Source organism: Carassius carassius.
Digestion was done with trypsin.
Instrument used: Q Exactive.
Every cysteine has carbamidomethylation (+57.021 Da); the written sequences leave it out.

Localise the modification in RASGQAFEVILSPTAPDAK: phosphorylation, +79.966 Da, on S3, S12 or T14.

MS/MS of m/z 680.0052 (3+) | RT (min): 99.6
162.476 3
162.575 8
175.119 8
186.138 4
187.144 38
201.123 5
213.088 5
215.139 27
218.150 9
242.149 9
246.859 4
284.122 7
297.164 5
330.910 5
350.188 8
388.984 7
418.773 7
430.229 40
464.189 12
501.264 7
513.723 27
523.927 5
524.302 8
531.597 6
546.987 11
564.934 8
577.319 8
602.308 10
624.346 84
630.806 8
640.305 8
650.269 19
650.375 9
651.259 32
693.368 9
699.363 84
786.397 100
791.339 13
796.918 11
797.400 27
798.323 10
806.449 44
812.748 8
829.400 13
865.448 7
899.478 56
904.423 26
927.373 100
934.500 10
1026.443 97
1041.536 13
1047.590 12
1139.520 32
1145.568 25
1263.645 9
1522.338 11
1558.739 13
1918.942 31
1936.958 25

It is on S3, making the peptide RAS[Phospho]GQAFEVILSPTAPDAK. Take y8 at 786.397, b8 at 927.373 and b9 at 1026.443: this evidence fits S3 and not S12. The ion evidence from y8 at 786.397, b8 at 927.373 and b9 at 1026.443 matches a modified S3 and not a modification on T14.

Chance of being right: 0.99
Peak assignments: y2 218.150, y4 430.229, y5 501.264, y6 602.308, y7 699.363, y7²⁺ 350.188, y8 786.397, y9 899.478, b6 651.259, b7 798.323, b8 927.373, b8²⁺ 464.189, b9 1026.443, b9²⁺ 513.723, b10 1139.520, y2-NH3 201.123, b3-H3PO4 297.164, b8-H3PO4 829.400, b10-H3PO4 1041.536, int PD 213.088, int APD 284.122